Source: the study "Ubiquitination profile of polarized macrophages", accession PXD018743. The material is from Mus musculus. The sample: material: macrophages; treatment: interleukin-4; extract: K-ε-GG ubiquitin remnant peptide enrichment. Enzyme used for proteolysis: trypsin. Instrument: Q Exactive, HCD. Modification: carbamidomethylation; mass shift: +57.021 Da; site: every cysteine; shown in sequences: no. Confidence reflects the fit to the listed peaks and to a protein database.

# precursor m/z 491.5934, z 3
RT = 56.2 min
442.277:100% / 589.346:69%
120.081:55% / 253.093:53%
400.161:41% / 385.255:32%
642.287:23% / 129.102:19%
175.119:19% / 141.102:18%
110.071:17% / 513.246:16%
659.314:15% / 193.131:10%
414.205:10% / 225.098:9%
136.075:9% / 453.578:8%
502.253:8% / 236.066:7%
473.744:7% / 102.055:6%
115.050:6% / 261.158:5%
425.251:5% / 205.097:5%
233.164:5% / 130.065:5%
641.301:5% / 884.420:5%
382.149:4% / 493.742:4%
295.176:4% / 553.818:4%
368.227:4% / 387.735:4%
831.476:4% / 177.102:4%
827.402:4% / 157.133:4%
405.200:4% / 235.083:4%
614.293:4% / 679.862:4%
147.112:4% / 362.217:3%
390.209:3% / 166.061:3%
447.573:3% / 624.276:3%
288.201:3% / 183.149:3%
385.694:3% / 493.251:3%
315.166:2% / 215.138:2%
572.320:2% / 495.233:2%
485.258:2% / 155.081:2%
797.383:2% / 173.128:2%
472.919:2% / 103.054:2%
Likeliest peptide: DHFLEK[GG]FGPLR - 0.99
Modifications: a diglycine remnant of ubiquitin on K6
Molecular formula: C68H101N19O18
Calculated mass: 1471.7572 Da
Mass error: +0.8 ppm
Bonds covered: 9 of 10
Protein: Vacuolar protein sorting-associated protein 18 homolog (Vps18, Q8R307)
Peaks accounted for:
442.277:100% <y4> / 589.346:69% <y5>
120.081:55% <imm(F)> / 253.093:53% <b2>
400.161:41% <b3> / 385.255:32% <y3>
642.287:23% <b5> / 129.102:19% <unassigned>
175.119:19% <y1> / 141.102:18% <unassigned>
110.071:17% <imm(H)> / 513.246:16% <b4>
659.314:15% <unassigned> / 193.131:10% <y3(2+)>
414.205:10% <unassigned> / 225.098:9% <a2>
136.075:9% <unassigned> / 453.578:8% <unassigned>
502.253:8% <unassigned> / 236.066:7% <unassigned>
473.744:7% <unassigned> / 102.055:6% <imm(E)>
115.050:6% <unassigned> / 261.158:5% <int FL>
425.251:5% <y4-NH3> / 205.097:5% <int FG>
233.164:5% <int FL-CO> / 130.065:5% <unassigned>
641.301:5% <unassigned> / 884.420:5% <b6>
382.149:4% <b3-H2O> / 493.742:4% <unassigned>
295.176:4% <y5(2+)> / 553.818:4% <unassigned>
368.227:4% <y3-NH3> / 387.735:4% <unassigned>
831.476:4% <y6> / 177.102:4% <int FG-CO>
827.402:4% <unassigned> / 157.133:4% <unassigned>
405.200:4% <unassigned> / 235.083:4% <b2-H2O>
614.293:4% <a5> / 679.862:4% <unassigned>
147.112:4% <unassigned> / 362.217:3% <unassigned>
390.209:3% <unassigned> / 166.061:3% <unassigned>
447.573:3% <unassigned> / 624.276:3% <b5-H2O>
288.201:3% <y2> / 183.149:3% <unassigned>
385.694:3% <unassigned> / 493.251:3% <unassigned>
315.166:2% <unassigned> / 215.138:2% <unassigned>
572.320:2% <y5-NH3> / 495.233:2% <b4-H2O>
485.258:2% <unassigned> / 155.081:2% <int GP>
797.383:2% <unassigned> / 173.128:2% <unassigned>
472.919:2% <unassigned> / 103.054:2% <unassigned>